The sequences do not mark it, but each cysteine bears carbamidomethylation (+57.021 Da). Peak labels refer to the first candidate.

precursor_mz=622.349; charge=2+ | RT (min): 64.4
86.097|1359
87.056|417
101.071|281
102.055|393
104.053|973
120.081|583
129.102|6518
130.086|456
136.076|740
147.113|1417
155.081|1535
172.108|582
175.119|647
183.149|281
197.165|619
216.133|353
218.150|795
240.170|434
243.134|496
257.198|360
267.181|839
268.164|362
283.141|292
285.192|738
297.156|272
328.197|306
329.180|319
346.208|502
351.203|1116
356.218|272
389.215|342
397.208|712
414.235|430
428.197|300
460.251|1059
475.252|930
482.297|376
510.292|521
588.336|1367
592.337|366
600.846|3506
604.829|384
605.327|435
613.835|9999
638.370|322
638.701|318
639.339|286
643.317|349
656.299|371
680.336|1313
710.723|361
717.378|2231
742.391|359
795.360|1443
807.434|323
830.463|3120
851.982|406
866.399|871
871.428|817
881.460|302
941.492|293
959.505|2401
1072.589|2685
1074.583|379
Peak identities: y1 (147.11), y2 (218.15), y3 (346.21), y4 (475.25), y5 (588.34), y6 (717.38), y7 (830.46), y8 (959.51), y9 (1072.59), b1 (172.11), b2 (285.19), b3 (414.24), y1-H2O (129.10), y1-NH3 (130.09), y3-H2O (328.20), y3-NH3 (329.18), y8-H2O (941.49), b2-H2O (267.18), b2-NH3 (268.16), b3-NH3 (397.21), b4-NH3 (510.29), b5-NH3 (639.34), b7-NH3 (881.46), a2 (257.20), prec-NH3 2+ (613.84), int. LE (243.13), int. LEL (356.22), imm. L/I (86.10), imm. Q (101.07), imm. E (102.06)
Putative peptide: [+43.0058]-KLELELEQAK
Confidence: firm, 99%
Mods: carbamylation on the N-terminus
Formula: C54H94N14O19
Theoretical neutral mass: 1242.6820 Da
Intensity explained: 65%
Bond coverage: 9 of 9
From protein: Pre-mRNA cleavage complex 2 protein Pcf11 (PCF11, O94913)
Protein positions: 222-231
Protein's organism: Homo sapiens
Measured neutral mass: 1242.683 Da
Residues the ladder does not order: none

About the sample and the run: Sample from Homo sapiens. Sample details: strain: U2OS; treatment: hydroxyurea; time: 2 h; extract: His10-SUMO-2 conjugate purification (denaturing). Cleaved with trypsin. Precursor fragmentation: HCD.